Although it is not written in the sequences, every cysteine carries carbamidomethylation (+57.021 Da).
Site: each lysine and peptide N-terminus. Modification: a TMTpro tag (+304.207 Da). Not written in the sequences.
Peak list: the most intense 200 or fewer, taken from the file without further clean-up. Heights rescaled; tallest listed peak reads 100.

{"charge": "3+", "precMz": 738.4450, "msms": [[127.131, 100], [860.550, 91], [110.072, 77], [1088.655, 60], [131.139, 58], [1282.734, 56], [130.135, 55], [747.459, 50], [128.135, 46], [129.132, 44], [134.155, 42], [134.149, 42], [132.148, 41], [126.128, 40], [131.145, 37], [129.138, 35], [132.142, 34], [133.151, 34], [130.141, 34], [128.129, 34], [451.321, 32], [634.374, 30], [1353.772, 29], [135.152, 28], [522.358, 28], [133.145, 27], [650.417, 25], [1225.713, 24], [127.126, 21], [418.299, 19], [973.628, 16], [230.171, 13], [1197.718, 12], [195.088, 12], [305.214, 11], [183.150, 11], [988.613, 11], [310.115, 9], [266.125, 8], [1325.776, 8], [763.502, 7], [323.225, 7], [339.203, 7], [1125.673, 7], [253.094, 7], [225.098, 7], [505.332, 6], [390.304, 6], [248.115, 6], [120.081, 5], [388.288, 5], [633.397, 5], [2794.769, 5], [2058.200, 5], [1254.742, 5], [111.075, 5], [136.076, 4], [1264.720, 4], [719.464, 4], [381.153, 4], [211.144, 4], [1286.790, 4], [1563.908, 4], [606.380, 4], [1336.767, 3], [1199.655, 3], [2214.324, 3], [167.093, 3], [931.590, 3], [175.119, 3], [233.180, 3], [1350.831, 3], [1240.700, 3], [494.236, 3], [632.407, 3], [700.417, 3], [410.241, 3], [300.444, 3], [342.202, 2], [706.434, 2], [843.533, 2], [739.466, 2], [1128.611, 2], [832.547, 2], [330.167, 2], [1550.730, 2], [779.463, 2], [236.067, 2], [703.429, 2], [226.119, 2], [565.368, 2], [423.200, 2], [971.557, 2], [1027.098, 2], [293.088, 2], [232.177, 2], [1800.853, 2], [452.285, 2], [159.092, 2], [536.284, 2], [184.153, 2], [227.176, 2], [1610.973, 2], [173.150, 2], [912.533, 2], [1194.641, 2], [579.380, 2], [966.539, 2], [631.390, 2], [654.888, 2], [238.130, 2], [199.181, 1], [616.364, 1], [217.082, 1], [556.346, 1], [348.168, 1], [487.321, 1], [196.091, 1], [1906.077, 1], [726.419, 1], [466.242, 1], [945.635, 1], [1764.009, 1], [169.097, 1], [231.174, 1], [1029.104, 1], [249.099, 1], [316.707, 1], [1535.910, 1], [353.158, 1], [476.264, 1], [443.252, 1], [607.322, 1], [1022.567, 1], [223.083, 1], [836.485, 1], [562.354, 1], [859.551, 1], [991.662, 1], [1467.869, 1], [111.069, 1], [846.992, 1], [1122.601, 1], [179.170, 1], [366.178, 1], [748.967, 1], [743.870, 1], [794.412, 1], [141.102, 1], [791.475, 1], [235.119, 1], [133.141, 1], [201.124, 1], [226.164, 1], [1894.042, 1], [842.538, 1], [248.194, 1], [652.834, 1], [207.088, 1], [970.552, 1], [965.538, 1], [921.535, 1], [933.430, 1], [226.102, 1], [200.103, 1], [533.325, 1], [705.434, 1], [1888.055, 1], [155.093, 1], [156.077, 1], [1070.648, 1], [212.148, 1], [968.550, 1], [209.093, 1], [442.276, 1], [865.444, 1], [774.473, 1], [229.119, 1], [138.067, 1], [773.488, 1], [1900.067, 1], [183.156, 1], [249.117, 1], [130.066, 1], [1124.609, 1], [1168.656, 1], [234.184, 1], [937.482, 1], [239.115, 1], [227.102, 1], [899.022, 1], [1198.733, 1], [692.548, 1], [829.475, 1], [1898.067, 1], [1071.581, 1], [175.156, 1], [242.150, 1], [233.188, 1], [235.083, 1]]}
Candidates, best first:
  ISEILLDHGAPIQAK	99%
Elemental formula: C88[13C]14H171N21[15N]4O28
Theoretical neutral mass: 2212.3076 Da
Bond coverage: 14 of 14
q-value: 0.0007
Protein: Ankyrin-1 (ANK1, P16157)
Position in protein: 287-301
Taxon: Homo sapiens
Precursor neutral mass: 2212.313 Da
Order not shown by the fragments: none
Fragment ions:
- tag reporter, 127.13
- b5+, 860.55
- immonium H, 110.07
- b7+, 1088.66
- tag reporter, 131.14
- b9+, 1282.73
- tag reporter, 130.14
- b4+, 747.46
- tag reporter, 128.14
- tag reporter, 129.13
- tag reporter, 134.16
- tag reporter, 134.15
- tag reporter, 132.15
- tag reporter, 126.13
- tag reporter, 131.15
- tag reporter, 129.14
- tag reporter, 132.14
- tag reporter, 133.15
- tag reporter, 130.14
- tag reporter, 128.13
- y1+, 451.32
- b3+, 634.37
- b10+, 1353.77
- tag reporter, 135.15
- y2+, 522.36
- tag reporter, 133.15
- y3+, 650.42
- b8+, 1225.71
- tag reporter, 127.13
- b1+, 418.30
- b6+, 973.63
- a8+, 1197.72
- internal HG, 195.09
- whole tag, 305.21
- internal PI-CO, 183.15
- y7+, 988.61
- internal DHG, 310.12
- internal HGA, 266.13
- a10+, 1325.78
- y4+, 763.50
- internal PIQ, 339.20
- y8+, 1125.67
- internal DH, 253.09
- internal DH-CO, 225.10
- b2+, 505.33
- a1+, 390.30
- y3-NH3+, 633.40
- a9+, 1254.74
- immonium H isotope, 111.08
- b9-H2O+, 1264.72
- a4+, 719.46
- internal DHGA, 381.15
- internal PI, 211.14
- b12+, 1563.91
- a3+, 606.38
- y10-NH3+, 1336.77
- internal HG-CO, 167.09
- y6+, 931.59
- y9+, 1240.70
- y3-H2O+, 632.41
- internal APIQ, 410.24
- internal LLD, 342.20
- y5-NH3+, 843.53
- a5+, 832.55
- internal SEI, 330.17
- internal GAP, 226.12
- internal LDHG, 423.20
- internal PI-CO isotope, 184.15
- internal IL, 227.18
- internal IL-CO, 199.18
- b3-H2O+, 616.36
- internal SE, 217.08
- b2-H2O+, 487.32
- internal HG isotope, 196.09
- a6+, 945.64
- internal AP, 169.10
- a12+, 1535.91
- internal SEIL, 443.25
- internal LDH, 366.18
- internal AP-CO, 141.10
- tag reporter, 133.14
- internal LD-CO, 201.12
- y1++, 226.16
- b5-H2O+, 842.54
- internal DH-CO isotope, 226.10
- internal QA, 200.10
- b7-H2O+, 1070.65
- internal PI isotope, 212.15
- internal LD, 229.12
- internal IQ, 242.15

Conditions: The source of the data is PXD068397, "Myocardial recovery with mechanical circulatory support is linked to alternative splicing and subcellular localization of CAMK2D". Sample: Homo sapiens. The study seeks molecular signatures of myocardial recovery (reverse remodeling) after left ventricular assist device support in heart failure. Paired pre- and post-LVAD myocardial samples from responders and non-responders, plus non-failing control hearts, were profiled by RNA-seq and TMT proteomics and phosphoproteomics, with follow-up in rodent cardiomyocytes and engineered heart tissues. The proteins had been digested by trypsin. Instrument | Q Exactive HF-X. Fragment peaks have been charge-reduced to 1+ wherever their charge could be determined.